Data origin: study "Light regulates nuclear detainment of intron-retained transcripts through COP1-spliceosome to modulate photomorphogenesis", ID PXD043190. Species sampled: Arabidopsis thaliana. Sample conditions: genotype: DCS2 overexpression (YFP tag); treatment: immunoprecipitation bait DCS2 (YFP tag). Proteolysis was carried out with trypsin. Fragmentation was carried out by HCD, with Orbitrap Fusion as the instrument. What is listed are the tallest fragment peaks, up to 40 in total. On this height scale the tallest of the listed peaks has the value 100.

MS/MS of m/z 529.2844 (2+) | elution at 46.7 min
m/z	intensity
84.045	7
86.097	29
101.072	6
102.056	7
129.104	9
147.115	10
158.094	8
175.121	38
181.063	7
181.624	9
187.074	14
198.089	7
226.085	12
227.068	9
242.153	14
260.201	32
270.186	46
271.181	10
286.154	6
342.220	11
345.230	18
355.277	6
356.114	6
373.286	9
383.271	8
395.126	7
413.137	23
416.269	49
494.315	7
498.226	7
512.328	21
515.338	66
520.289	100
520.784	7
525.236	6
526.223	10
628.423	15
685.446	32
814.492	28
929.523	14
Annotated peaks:
y1 175.121
y3 345.230
y4 416.269
y5 515.338
y6 628.423
y7 685.446
y8 814.492
y9 929.523
y1-NH3 158.094
y2-NH3 271.181
b2-H2O 226.085
b2-NH3 227.068
b3-NH3 356.114
b4-NH3 413.137
b5-H2O 525.236
b5-NH3 526.223
a1 101.072
p-H2O^2 520.289
p-NH3^2 520.784
internal-EG 187.074
internal-AGI 242.153
internal-GLV 270.186
imm. E-H2O 84.045
imm. L/I 86.097
imm. E 102.056
Proposed peptides:
* QDEGLVAGIR	0.99
Mods: none | Molecular formula: C44H76N14O16 | Calculated mass: 1056.5564 Da | Mass error: -2.0 ppm | Explained intensity: 79% | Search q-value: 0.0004